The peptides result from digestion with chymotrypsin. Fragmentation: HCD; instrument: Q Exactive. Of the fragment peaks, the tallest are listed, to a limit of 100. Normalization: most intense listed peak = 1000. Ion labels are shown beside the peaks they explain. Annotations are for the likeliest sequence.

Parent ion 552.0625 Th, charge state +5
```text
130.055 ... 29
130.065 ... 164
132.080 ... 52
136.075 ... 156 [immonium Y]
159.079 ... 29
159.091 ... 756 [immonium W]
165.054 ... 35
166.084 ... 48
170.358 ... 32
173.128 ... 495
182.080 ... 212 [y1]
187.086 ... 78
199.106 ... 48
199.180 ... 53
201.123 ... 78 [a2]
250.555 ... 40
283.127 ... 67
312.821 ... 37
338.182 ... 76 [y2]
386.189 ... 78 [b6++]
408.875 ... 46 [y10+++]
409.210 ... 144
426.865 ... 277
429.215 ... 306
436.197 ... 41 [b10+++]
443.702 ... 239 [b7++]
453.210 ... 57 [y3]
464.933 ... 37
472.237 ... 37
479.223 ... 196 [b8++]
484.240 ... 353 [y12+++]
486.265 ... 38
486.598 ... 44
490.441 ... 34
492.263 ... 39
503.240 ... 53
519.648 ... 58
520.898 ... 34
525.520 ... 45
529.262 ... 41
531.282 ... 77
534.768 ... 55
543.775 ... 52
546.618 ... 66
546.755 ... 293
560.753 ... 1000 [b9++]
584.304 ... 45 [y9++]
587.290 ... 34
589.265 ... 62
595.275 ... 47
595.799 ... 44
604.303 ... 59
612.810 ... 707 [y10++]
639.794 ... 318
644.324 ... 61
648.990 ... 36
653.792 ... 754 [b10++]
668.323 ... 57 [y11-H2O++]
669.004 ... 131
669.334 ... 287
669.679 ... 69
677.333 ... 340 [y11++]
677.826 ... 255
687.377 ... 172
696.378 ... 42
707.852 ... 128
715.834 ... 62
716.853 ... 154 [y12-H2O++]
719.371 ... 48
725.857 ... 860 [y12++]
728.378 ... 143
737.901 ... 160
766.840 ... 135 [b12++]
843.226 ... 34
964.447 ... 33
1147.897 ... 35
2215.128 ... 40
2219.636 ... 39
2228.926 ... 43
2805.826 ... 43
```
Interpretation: DLDRRDDAYWPEGKRVAMEDRY (firm, 99%)
Formula: C118H178N36O39S
Calculated mass: 2755.2773 Da
Precursor error: -0.4 ppm
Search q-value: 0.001
Precursor neutral mass: 2755.276 Da